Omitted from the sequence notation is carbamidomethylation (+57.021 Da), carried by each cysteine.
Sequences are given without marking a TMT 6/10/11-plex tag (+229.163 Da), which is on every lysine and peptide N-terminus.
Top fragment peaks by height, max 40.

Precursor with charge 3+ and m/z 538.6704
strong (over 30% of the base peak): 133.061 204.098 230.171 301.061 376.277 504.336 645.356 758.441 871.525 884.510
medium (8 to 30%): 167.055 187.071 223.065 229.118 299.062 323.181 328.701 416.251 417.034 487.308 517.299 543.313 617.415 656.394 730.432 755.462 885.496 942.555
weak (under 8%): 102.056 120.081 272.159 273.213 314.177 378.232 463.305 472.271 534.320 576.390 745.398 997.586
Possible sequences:
* NQALVELLQK, 99%
Chemical formula: C67[13C]8H130N16[15N]2O20 | Calculated monoisotopic mass: 1612.9918 Da | Matched intensity: 30% | Bond coverage: 8 of 9 | From protein: Rho guanine nucleotide exchange factor 2 (Arhgef2, Q60875) | Protein's organism: Mus musculus | Precursor neutral mass: 1612.989 Da
Identified fragments: y1 +K = 376.277, y2 +Q = 504.336, y3 +L = 617.415, b2 +NQ = 472.271, b3 +A = 543.313, b4 +L = 656.394, b5 +V = 755.462, b6 +E = 884.510, b7 +L = 997.586, y2-NH3 = 487.308, E immonium = 102.056, whole tag = 230.171

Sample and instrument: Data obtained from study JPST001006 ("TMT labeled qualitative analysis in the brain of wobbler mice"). Species of origin: Mus musculus. Recorded for this sample: material: brain; tmt mix: wobbler and wild type; fraction: 5. Proteins were proteolysed with trypsin. Mass spectrometer used: Q Exactive.